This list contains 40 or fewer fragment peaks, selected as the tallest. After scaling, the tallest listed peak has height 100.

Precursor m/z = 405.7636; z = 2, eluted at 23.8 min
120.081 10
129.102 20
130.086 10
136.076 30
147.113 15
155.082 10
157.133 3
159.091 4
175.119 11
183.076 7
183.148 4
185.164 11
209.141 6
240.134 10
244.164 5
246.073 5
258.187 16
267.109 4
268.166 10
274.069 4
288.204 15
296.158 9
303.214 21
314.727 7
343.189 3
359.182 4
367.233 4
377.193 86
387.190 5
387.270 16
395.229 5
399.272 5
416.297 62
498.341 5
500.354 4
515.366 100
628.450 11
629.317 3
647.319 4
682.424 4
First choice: (-18.01)-EAIVIRK (0.75)
What each peak is: {"y_4": 515.37, "y_3": 416.30, "y_2": 303.21, "y_1-H2O": 129.10, "y_4++": 258.19, "y_1": 147.11, "y_5": 628.45, "y_1-NH3": 130.09, "a_2": 155.08, "a_3": 268.17, "b_3": 296.16, "b_2": 183.08, "y_5++": 314.73, "y_4-NH3": 498.34, "y_3-NH3": 399.27, "b_4": 395.23, "a_4": 367.23}

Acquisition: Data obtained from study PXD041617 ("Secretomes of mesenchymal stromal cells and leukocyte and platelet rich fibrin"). The sample comes from Homo sapiens. Conditions of this sample: material: L-PRF conditioned medium; extract: conditioned medium, 3 kDa ultrafiltration. The digesting enzyme was trypsin. Note that the data were acquired on LTQ Orbitrap Elite with HCD fragmentation.